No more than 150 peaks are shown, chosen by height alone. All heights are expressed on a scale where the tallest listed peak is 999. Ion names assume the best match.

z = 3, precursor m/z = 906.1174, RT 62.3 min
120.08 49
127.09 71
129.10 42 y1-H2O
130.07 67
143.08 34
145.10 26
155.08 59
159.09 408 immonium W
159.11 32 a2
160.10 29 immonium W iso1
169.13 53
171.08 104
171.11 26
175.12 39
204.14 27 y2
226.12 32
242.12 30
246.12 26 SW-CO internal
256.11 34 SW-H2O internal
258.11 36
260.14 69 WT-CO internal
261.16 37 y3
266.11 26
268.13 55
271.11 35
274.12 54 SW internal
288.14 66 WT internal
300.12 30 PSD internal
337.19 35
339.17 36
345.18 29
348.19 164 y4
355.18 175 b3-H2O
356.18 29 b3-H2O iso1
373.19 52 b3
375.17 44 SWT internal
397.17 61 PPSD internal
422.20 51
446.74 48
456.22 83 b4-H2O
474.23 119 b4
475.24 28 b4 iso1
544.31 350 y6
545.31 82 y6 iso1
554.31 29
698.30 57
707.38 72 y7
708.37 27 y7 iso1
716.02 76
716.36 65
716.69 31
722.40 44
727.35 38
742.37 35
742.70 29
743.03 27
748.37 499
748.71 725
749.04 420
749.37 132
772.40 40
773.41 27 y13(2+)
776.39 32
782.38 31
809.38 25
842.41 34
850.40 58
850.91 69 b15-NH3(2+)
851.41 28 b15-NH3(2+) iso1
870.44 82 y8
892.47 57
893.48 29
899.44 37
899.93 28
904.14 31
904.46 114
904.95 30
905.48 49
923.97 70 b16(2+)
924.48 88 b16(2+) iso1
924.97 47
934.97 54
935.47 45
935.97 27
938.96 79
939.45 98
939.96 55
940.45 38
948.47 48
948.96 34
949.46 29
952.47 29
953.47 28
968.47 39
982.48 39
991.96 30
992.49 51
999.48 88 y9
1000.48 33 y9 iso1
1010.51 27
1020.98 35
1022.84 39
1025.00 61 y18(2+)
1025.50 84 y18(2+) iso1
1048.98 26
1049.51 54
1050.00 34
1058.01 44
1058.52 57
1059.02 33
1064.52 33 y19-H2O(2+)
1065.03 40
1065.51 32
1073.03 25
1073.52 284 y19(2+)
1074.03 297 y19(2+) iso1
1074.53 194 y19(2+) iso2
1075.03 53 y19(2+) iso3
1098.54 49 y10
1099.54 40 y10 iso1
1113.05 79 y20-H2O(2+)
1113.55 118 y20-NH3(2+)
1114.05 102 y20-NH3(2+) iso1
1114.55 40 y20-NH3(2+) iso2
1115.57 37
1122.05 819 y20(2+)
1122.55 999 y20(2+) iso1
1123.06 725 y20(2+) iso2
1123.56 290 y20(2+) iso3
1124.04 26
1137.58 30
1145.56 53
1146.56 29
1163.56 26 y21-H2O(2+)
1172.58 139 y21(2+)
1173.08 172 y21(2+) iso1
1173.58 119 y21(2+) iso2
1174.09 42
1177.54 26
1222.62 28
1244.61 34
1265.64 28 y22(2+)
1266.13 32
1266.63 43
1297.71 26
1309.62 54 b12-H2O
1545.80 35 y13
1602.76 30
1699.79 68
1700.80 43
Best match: VSWTPPSDSVDRYKVEYYPVSGGK
Confidence in the match: confident, 99%
Modified residues: none | Backbone bonds with an ion: 14 of 23 | Protein's organism: Mus musculus | Neutral mass: 2715.330 Da

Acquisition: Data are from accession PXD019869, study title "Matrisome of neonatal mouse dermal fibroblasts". Taxonomy: Mus musculus. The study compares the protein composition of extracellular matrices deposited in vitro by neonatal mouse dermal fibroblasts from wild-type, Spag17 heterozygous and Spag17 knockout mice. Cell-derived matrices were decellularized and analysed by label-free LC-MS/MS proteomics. Fibroblast-derived ECM decellularized (Triton X-100, ammonium hydroxide), solubilized in 8 M urea/DTT, deglycosylated, Lys-C/trypsin digested; nanoLC C18 120-min gradient, Orbitrap Velos Pro, data-dependent top-10 HCD. Recorded for this sample: material: extracellular matrix deposited by neonatal dermal fibroblasts; genotype: wild type; extract: decellularized matrix, urea solubilized, deglycosylated, Lys-C/trypsin digest. Protein cleavage by trypsin. Instrument = LTQ Orbitrap Velos.